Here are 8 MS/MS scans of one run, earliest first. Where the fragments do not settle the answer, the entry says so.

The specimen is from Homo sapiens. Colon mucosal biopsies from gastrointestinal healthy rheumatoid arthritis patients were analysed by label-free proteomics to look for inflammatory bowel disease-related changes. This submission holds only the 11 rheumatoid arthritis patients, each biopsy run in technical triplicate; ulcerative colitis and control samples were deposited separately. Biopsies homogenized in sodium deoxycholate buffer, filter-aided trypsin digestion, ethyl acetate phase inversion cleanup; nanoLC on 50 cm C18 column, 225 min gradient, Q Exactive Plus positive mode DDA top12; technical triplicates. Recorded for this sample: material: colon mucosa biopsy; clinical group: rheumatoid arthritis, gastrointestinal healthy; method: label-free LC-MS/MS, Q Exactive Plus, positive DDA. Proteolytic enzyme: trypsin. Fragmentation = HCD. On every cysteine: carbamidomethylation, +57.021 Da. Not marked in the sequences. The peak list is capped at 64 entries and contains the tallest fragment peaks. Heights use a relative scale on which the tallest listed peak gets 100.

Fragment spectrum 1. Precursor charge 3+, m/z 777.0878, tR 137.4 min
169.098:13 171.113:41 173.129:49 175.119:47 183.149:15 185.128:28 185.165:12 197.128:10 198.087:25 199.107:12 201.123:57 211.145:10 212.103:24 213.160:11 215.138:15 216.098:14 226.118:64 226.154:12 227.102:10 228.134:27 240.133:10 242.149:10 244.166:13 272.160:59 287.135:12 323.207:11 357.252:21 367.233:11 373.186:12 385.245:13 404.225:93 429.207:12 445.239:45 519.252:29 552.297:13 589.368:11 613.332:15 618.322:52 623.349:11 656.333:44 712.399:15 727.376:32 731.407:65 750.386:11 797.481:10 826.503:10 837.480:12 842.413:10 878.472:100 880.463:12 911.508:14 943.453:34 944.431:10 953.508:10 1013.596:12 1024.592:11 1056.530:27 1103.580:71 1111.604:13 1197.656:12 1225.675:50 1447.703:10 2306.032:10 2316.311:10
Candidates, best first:
* WKRPTELLSNPQFIVDGATR isolated at M+1 (confidence 90%)
What each peak is:
878.47,y8
404.23,y4
1103.58,y10
731.41,y7
618.32,y6
1225.68,b10
175.12,y1
519.25,y5
613.33,b10 2+
911.51,b7
552.30,y10 2+
373.19,internal-PQF
1024.59,b8

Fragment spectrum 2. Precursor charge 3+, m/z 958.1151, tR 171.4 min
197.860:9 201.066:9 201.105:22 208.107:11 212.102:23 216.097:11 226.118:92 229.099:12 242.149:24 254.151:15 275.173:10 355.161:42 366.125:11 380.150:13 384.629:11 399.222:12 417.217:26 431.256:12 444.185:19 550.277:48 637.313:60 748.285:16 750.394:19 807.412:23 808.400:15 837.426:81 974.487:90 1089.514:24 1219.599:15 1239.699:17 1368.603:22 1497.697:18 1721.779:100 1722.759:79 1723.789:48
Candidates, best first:
* KNPMTNYTTVPQEFMDHSISPFMR isolated at M+1 (confidence 85%)
What each peak is:
1721.78,y14
226.12,b2-NH3
974.49,y8
837.43,y7
637.31,y5
550.28,y4
355.16,internal-PQE
1089.51,y9
212.10,internal-NP
201.11,internal-PM-CO
750.39,y6
229.10,internal-PM
399.22,internal-TTVP
216.10,internal-TN

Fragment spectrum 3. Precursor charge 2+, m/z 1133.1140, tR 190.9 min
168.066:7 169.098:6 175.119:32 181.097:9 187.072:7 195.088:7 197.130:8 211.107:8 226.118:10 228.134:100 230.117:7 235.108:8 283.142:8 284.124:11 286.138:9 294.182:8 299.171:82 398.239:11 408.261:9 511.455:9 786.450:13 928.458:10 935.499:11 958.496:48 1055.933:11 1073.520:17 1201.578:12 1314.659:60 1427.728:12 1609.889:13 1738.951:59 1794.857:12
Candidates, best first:
* VQAVQPTLILQDGDVINLGDR isolated at M+1 (confidence 85%)
* VQAVQ(deam)PTLILQDGDVINLGDR (confidence 5%)
A deamidated peptide is hard to tell from a heavier isotope of the unmodified one.
What each peak is (top candidate):
228.13,b2
299.17,b3
1314.66,y12
958.50,y9
175.12,y1
1073.52,y10
786.45,y7
1201.58,y11
398.24,b4
226.12,internal-QP
286.14,internal-LGD
211.11,b2-NH3

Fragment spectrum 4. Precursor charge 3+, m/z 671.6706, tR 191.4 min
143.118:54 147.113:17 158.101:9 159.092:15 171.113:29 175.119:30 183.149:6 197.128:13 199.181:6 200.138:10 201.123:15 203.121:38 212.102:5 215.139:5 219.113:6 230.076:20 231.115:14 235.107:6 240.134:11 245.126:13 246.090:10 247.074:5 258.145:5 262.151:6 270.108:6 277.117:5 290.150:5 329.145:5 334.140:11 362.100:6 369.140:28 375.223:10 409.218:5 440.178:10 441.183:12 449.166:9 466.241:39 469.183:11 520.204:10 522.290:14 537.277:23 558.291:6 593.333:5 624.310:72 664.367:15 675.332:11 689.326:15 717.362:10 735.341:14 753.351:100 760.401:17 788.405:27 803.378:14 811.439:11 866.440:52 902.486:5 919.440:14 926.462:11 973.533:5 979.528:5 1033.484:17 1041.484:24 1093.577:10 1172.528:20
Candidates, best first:
* MVTKNDVMNLLESAGFSR isolated at M+1 (confidence 90%)
What each peak is:
753.35,y7
624.31,y6
866.44,y8
466.24,y4
203.12,a2
175.12,y1
788.41,b7
537.28,y5
230.08,internal-ND
760.40,a7
1033.48,b9
689.33,b6
201.12,internal-VT
231.12,b2
735.34,y7-H2O
919.44,b8
245.13,y2-NH3
1093.58,y10
246.09,internal-MN
235.11,internal-FS
262.15,y2
409.22,y3
979.53,y9
329.15,internal-NDV

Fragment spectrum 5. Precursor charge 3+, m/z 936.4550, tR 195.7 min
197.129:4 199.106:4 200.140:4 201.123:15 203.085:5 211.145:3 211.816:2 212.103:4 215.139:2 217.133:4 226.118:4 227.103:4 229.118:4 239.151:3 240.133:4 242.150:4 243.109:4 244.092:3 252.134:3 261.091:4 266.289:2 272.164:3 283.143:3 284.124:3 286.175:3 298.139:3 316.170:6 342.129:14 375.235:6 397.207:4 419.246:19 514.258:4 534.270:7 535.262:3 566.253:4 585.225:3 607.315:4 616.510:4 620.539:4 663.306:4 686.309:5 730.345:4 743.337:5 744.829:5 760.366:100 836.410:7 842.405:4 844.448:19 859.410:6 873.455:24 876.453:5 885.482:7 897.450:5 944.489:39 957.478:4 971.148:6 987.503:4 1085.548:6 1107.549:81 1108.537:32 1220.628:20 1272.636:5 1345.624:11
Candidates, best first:
* VTDN(deam)GLQKVEMENQIYAIPEDIMR (confidence 90%)
* VTDNGLQ(deam)KVEMENQIYAIPEDIMR (confidence 10%)
The peaks do not settle the modification site.
What each peak is (top candidate):
760.37,y6
1107.55,y9
944.49,y8
873.46,y7
1220.63,y10
419.25,y3
201.12,b2
342.13,internal-PED
1345.62,b12
534.27,y4
1085.55,b10
743.34,y6-NH3
243.11,internal-NQ
842.41,b15-NH3 2+
261.09,internal-EM
242.15,internal-LQ
663.31,y5
227.10,internal-PE
229.12,internal-VE
199.11,internal-PE-CO
730.35,b13 2+
244.09,internal-EN
298.14,b3-H2O
211.15,internal-IP

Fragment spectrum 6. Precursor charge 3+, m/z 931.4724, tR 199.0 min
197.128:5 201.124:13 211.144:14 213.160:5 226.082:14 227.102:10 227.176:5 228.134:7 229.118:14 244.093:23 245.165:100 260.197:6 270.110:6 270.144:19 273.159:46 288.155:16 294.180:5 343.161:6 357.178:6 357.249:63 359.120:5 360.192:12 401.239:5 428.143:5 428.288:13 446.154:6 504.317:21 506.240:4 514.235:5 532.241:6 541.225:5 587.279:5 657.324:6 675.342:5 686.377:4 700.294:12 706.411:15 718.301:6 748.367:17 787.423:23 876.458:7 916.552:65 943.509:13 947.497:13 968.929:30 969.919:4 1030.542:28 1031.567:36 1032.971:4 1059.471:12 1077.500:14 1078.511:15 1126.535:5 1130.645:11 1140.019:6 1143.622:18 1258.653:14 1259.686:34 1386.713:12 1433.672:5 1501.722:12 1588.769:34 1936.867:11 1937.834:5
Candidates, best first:
* IVYNNADGTEINEVEVDPITTFPLK isolated at M+1 (confidence 85%)
What each peak is:
916.55,y8
357.25,y3
1031.57,y9
1259.69,y11
244.09,internal-ADG
504.32,y4
1078.51,b10 M+1
706.41,y6
1077.50,b10
1059.47,b10-H2O
1130.65,y10
343.16,internal-NEV
357.18,internal-EIN
260.20,y2
657.32,b6-H2O
294.18,y5-H2O 2+
675.34,b6
587.28,b5-NH3
1433.67,b13
213.16,b2

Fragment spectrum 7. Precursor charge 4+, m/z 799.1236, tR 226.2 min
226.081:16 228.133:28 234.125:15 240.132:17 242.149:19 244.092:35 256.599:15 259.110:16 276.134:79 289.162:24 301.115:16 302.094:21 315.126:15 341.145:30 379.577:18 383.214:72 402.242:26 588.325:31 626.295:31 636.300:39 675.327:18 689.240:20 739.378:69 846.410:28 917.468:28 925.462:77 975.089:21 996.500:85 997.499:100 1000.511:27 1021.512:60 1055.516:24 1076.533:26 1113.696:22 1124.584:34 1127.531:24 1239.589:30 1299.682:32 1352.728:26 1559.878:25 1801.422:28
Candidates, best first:
* NLQDAENFFQFQGDADDLKAWLQDAHR isolated at M+1 (confidence 35%)
* NLQDAEN(deam)FFQFQGDADDLKAWLQDAHR (confidence 15%)
* NLQ(deam)DAENFFQFQGDADDLKAWLQDAHR (confidence 10%)
* NLQDAENFFQ(deam)FQGDADDLKAWLQDAHR (confidence 10%)
What each peak is (top candidate):
997.50,y8 M+1
996.50,y8
925.46,y7
383.21,y3
739.38,y6
244.09,internal-GDA
1124.58,y9
626.30,y5
228.13,b2
1352.73,y11
302.09,internal-DAD
301.12,internal-QGD
315.13,internal-QDA

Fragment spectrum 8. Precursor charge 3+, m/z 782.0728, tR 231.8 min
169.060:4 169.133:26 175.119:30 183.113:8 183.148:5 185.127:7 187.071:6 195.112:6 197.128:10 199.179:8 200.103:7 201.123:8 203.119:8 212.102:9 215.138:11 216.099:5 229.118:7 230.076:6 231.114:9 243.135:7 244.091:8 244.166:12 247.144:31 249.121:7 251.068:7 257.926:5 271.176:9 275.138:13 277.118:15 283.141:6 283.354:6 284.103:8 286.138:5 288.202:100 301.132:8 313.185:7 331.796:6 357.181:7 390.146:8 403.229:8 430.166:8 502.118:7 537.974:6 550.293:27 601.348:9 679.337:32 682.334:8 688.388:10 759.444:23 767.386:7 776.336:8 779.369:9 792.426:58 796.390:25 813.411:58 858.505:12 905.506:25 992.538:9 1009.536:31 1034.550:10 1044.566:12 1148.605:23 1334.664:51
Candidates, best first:
* KVDNELNPVWNEILEFDLR isolated at M+1 (confidence 90%)
What each peak is:
288.20,y2
792.43,y6
813.41,b7
1334.66,y10
679.34,y5
1009.54,b9
175.12,y1
550.29,y4
169.13,internal-PV-CO
796.39,b7-NH3
905.51,y7
1148.61,y9
277.12,internal-EF
215.14,internal-EL-CO
197.13,internal-PV
1034.55,y8
271.18,y2-NH3
212.10,internal-NP
682.33,b6-NH3
403.23,y3
301.13,internal-WN
244.09,internal-NE
201.12,internal-DL-CO
767.39,b13-H2O 2+
229.12,internal-DL
243.14,internal-EL
249.12,internal-EF-CO
230.08,internal-DN
216.10,internal-NE-CO